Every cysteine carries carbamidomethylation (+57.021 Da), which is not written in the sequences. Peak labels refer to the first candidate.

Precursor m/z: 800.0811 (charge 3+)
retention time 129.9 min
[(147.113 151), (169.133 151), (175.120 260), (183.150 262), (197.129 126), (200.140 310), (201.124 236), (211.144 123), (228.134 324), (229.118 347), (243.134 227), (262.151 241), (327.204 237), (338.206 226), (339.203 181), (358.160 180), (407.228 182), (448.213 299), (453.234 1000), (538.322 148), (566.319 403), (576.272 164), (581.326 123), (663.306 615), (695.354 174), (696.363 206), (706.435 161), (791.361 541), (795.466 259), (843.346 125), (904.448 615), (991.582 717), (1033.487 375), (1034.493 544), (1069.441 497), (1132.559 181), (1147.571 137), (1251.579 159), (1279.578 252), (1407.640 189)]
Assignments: y(1) (147.11); PIQ internal (339.20); y(5) (581.33); y(7) (795.47); b(7) (843.35); y(9) (991.58); b(9) (1069.44); a(11) (1251.58); b(11) (1279.58); b(12) (1407.64)
Proposed sequence: [Gln->pyro-Glu]-QEESTERPEPIQPVTLSLSFK [0.90]
Modifications: cyclisation to pyroglutamate on the N-terminus | Share of listed intensity explained: 23% | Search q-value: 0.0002 | Organism: Rattus norvegicus | Neutral mass: 2397.221 Da

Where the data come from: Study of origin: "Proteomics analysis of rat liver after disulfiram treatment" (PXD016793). Sample from Rattus norvegicus. Conditions of this sample: strain: Sprague-Dawley; material: liver; treatment: disulfiram; dose: 100 mg/kg body weight; medium: standard diet; time: 12 weeks. Proteins were subjected to digestion with trypsin. Fragment spectra were generated by HCD and measured on Q Exactive.